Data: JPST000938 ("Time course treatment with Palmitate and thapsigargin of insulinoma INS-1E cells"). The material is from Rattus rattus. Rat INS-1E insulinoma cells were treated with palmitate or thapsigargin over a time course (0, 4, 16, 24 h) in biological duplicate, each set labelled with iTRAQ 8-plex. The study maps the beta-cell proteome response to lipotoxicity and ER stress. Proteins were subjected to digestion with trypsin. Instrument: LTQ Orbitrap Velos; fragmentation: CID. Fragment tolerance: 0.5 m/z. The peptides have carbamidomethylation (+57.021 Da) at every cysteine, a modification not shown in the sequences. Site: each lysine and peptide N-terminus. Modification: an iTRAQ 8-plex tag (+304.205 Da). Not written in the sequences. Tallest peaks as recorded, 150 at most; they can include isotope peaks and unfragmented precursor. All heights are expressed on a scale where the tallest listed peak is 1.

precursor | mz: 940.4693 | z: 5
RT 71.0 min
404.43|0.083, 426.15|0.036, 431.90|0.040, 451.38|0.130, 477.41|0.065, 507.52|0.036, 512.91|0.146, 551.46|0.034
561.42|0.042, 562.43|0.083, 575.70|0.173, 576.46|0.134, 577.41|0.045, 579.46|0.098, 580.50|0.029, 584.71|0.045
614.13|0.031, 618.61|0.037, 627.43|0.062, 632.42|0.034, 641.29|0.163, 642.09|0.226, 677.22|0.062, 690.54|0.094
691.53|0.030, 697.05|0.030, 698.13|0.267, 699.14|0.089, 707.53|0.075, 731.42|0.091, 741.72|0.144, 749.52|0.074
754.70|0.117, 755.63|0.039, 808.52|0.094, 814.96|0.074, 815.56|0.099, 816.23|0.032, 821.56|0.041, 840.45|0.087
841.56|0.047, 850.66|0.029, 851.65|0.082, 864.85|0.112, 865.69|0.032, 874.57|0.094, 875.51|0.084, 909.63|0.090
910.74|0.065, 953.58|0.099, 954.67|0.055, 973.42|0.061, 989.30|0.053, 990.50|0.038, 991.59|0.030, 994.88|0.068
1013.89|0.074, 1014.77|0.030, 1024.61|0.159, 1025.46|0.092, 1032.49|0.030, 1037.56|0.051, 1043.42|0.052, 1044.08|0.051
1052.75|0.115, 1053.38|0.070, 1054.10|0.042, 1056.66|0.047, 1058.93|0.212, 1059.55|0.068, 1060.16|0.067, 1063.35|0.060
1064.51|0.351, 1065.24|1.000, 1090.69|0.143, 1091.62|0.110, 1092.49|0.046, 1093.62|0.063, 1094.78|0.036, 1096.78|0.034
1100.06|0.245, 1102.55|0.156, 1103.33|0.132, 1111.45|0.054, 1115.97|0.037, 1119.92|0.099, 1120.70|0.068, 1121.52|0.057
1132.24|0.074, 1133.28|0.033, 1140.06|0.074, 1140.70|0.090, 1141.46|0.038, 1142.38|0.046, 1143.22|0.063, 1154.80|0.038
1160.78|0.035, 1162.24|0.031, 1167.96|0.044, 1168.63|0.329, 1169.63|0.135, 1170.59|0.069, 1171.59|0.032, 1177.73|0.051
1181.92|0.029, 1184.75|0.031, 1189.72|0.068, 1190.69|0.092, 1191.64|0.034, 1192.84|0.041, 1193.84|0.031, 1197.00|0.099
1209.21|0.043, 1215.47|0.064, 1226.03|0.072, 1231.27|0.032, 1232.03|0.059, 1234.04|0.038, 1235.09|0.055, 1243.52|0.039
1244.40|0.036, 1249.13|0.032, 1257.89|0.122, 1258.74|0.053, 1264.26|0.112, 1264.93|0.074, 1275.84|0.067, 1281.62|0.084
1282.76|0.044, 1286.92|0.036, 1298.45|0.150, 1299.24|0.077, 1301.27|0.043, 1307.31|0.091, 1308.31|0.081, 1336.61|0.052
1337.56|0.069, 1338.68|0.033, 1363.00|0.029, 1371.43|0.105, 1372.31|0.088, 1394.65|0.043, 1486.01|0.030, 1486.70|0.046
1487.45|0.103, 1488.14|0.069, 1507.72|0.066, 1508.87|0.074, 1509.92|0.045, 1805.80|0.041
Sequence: VM(+15.99)ECLASGILLPGGPGLHDPCERDPTDALSYM(+15.99)TTQQK, confident
Mods: oxidation on M2 and oxidation on M32; Molecular formula: C186[13C]14H325N53[15N]2O66S4; Theoretical neutral mass: 4697.3059 Da; Mass error: +0.9 ppm; Matched intensity: 29%; Bonds covered: 17 of 36; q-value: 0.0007
What each peak is:
ion	m/z
b1	404.43
y1	451.38
b2	551.46
y2-NH3	562.43
y2	579.46
y2 13C	580.50
y3-NH3	690.54
y3-NH3 13C	691.53
b10++	698.13
y3	707.53
b11++	754.70
y4	808.52
b4	840.45
b4 13C	841.56
y5	909.63
y5 13C	910.74
b5	953.58
b5 13C	954.67
b6	1024.61
b6 13C	1025.46
y6	1056.66
y26+++ or b27-H2O+++	1064.51
y27+++ or y16++	1102.55
b19++	1119.92
b8	1168.63
b8 13C	1169.63
y30+++	1197.00
y18++	1231.27
b32+++	1264.26
b9	1281.62
b9 13C	1282.76
b10	1394.65
b11	1507.72
b11 13C	1508.87